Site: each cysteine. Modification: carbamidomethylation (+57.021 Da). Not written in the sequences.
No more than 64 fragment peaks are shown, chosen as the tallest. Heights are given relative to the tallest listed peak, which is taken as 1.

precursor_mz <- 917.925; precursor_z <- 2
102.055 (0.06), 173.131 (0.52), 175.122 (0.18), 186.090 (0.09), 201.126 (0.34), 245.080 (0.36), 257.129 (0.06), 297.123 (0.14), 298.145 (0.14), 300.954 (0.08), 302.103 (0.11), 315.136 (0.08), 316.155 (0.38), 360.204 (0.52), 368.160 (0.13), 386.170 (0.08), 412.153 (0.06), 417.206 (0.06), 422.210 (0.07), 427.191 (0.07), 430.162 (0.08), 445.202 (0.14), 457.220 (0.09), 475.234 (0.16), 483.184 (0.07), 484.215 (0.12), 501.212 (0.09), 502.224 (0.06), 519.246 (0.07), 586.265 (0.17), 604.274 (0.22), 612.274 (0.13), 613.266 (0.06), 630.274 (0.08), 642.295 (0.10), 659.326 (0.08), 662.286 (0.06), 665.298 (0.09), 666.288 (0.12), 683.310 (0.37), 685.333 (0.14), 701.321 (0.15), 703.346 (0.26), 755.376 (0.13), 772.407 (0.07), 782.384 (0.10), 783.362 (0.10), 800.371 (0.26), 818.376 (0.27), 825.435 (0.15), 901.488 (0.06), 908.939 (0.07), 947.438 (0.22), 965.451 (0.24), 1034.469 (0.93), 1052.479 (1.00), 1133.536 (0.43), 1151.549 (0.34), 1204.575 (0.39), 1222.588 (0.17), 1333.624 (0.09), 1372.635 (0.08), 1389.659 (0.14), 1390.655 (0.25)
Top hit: SLDEGQ(-17.03)AVSFDVEDGQR (confidence 0.75)
Precursor neutral mass: 1833.835 Da
What each peak is:
102.055 (0.06) n/a, 173.131 (0.52) a2+, 175.122 (0.18) y1+, 186.090 (0.09) int GQ, 201.126 (0.34) b2+, 245.080 (0.36) int DE, 257.129 (0.06) n/a, 297.123 (0.14) n/a, 298.145 (0.14) b3-H2O+, 300.954 (0.08) n/a, 302.103 (0.11) int DEG, 315.136 (0.08) n/a, 316.155 (0.38) b3+, 360.204 (0.52) y3+, 368.160 (0.13) n/a, 386.170 (0.08) n/a, 412.153 (0.06) n/a, 417.206 (0.06) a4+, 422.210 (0.07) n/a, 427.191 (0.07) b4-H2O+, 430.162 (0.08) int EDGQ, 445.202 (0.14) b4+, 457.220 (0.09) y4-H2O+, 475.234 (0.16) y4+, 483.184 (0.07) n/a, 484.215 (0.12) b5-H2O+, 501.212 (0.09) n/a, 502.224 (0.06) b5+, 519.246 (0.07) n/a, 586.265 (0.17) y5-H2O+, 604.274 (0.22) y5+, 612.274 (0.13) n/a, 613.266 (0.06) n/a, 630.274 (0.08) n/a, 642.295 (0.10) n/a, 659.326 (0.08) n/a, 662.286 (0.06) n/a, 665.298 (0.09) n/a, 666.288 (0.12) b7-H2O+, 683.310 (0.37) n/a, 685.333 (0.14) y6-H2O+, 701.321 (0.15) n/a, 703.346 (0.26) y6+, 755.376 (0.13) n/a, 772.407 (0.07) n/a, 782.384 (0.10) n/a, 783.362 (0.10) b8+, 800.371 (0.26) y7-H2O+, 818.376 (0.27) y7+, 825.435 (0.15) n/a, 901.488 (0.06) n/a, 908.939 (0.07) n/a, 947.438 (0.22) y8-H2O+, 965.451 (0.24) y8+, 1034.469 (0.93) y9-H2O+, 1052.479 (1.00) y9+, 1133.536 (0.43) y10-H2O+, 1151.549 (0.34) y10+, 1204.575 (0.39) y11-H2O+, 1222.588 (0.17) y11+, 1333.624 (0.09) y12+, 1372.635 (0.08) y13-H2O+, 1389.659 (0.14) n/a, 1390.655 (0.25) y13+

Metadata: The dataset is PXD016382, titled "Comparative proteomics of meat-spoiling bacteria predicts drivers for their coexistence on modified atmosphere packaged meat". Sample details: material: bacterial cells; medium: meat simulation medium; time: exponential growth phase. Peptides were produced with trypsin as the protease. The measurements used Q Exactive HF-X as the mass spectrometer and HCD for fragmentation.